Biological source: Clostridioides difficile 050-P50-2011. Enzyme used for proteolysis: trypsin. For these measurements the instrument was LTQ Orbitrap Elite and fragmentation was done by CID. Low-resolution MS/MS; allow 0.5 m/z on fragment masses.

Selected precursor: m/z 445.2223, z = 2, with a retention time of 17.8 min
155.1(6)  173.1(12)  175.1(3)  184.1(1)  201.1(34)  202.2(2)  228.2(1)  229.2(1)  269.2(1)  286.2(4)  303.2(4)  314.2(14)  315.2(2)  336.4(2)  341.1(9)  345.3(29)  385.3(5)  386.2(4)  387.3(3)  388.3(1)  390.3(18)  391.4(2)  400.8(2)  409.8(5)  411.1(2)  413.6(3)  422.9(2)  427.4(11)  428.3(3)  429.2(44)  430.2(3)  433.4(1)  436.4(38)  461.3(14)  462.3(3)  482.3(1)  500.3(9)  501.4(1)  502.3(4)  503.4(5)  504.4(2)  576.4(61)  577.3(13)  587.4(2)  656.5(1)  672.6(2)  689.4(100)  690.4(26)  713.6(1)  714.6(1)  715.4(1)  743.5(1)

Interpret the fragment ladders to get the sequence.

The precursor m/z of 445.2223 at charge 2+ translates to a neutral mass of 888.430 Da.

y series | from C-terminus | start H2O + H+ (19.018):
y1 175.1: +156.1 = R
y2 303.2: +128.1 = K/Q
y3 390.3: +87.1 = S
y4 461.3: +71.0 = A
y5 576.4: +115.1 = D
y6 689.4: +113.0 = L/I
Between the last y ion and the whole peptide (MH+): 200.0 = a gap (could be A + E, or C + P, or L/I + S, or T + V, in either order)

Take a proton (1.007) as the start and read the b series from the N-terminus:
b2 201.1: +200.1 = a gap (could be A + E, or C + P, or L/I + S, or T + V, in either order)
b3 314.2: +113.1 = L/I
b4 429.2: +115.0 = D
b5 500.3: +71.1 = A
b6 587.4: +87.1 = S
The last b ion falls 284.0 short of MH+ minus water, which corresponds to a gap (could be F + H, or H + M(+15.99), or K/Q + R, in either order)

What the steps support is [200.1 Da]LDAS(K/Q)R; they leave the rest open. L = Leu or Ile.

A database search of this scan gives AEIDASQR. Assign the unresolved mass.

Gap 200.1 -> AE (200.080)
The peptide's calculated mass is 888.430 Da.

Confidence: very high, 99%
Explained peaks: a2 = 173.1 | y1 = 175.1 | b2 = 201.1 | y2 = 303.2 | b3 = 314.2 | y6^2 = 345.3 | y3 = 390.3 | y3 iso1 = 391.4 | y7-H2O^2 = 400.8 | y7^2 = 409.8 | b4 = 429.2 | b4 iso1 = 430.2 | parent-H2O^2 = 436.4 | y4 = 461.3 | y4 iso1 = 462.3 | b5 = 500.3 | b5 iso1 = 501.4 | y5 = 576.4 | y5 iso1 = 577.3 | b6 = 587.4 | y6 = 689.4 | y6 iso1 = 690.4